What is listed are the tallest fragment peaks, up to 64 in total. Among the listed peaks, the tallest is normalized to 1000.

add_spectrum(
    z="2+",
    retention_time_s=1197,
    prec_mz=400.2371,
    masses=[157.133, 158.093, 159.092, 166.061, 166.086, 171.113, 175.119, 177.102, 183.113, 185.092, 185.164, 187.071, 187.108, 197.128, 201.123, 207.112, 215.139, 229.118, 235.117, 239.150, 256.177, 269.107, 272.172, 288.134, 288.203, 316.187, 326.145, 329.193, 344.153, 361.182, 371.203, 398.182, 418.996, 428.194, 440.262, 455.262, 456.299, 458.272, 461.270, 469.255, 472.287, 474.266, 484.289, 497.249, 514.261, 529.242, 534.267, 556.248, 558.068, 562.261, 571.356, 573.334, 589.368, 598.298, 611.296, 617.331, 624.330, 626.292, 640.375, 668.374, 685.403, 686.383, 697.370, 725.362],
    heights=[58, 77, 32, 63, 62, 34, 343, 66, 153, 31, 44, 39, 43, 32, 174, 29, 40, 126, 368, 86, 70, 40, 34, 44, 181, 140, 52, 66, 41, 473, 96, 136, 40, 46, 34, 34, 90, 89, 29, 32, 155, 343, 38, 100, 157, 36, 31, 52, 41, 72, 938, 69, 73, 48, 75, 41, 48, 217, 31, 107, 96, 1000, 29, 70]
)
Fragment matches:
316.187  y3 +PSI
472.287  y4 +R
571.356  y5 +V
686.383  y6 +N(+0.98)
229.118  b2 +LN(+0.98)
484.289  b4 +VR
668.374  b6 +PS
455.262  y4-NH3
201.123  a2
640.375  a6
371.203  int. N(+0.98)VR
440.262  int. VRPS
Interpretation: LN(+0.98)VRPSI (confidence 99%)
Modified residues: deamidation on N2; Chemical formula: C35H62N10O11; Precursor error: -0.4 ppm; Matched intensity: 38%; Cleavages seen: 5 of 6; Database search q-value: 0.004; Measured neutral mass: 798.460 Da; Order not fixed by the main ion series: P5-S6

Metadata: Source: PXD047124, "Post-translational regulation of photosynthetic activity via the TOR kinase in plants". The sample comes from Nicotiana benthamiana. Cleavage enzyme: trypsin. Acquired on Q Exactive with HCD.